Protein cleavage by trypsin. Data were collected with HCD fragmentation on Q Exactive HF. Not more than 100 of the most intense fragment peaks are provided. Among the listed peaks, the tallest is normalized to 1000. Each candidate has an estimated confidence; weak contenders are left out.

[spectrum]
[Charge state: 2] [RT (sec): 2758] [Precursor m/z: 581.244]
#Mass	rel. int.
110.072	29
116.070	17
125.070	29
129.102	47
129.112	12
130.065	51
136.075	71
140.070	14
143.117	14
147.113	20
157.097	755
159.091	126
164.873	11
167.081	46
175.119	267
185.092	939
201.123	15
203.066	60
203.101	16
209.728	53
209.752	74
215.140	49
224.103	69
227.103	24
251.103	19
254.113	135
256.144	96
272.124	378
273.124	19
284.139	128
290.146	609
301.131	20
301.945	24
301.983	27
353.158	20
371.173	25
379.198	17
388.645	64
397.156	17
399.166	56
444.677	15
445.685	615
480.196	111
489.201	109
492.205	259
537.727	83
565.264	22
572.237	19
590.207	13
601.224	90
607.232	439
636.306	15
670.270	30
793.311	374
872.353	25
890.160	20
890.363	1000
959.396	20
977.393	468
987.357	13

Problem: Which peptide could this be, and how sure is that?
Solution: SPSPWDSDDR, probability 0.99

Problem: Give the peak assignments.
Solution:
immonium R 129.112
a_2 157.097
immonium W 159.091
b_2-H2O 167.081
y_1 175.119
b_2 185.092
int. DS 203.066
b_3-H2O 254.113
int. PW-CO 256.144
b_3 272.124
int. PW 284.139
y_2 290.146
int. SPW-H2O 353.158
int. SPW 371.173
y_6-NH3^2 388.645
y_6^2 397.156
int. PWD 399.166
y_7^2 445.685
y_8-H2O^2 480.196
y_8^2 489.201
y_4 492.205
y_9^2 537.727
parent-H2O^2 572.237
y_5-NH3 590.207
int. PWDSD 601.224
y_5 607.232
y_6 793.311
y_7 890.363
y_8 977.393

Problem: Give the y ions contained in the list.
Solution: y1, y2, y4, y5, y6, y7, y8 and y9.

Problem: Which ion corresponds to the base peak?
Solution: mz=890.363; ion=y_7; description=the last 7 residues (PWDSDDR), charge 1+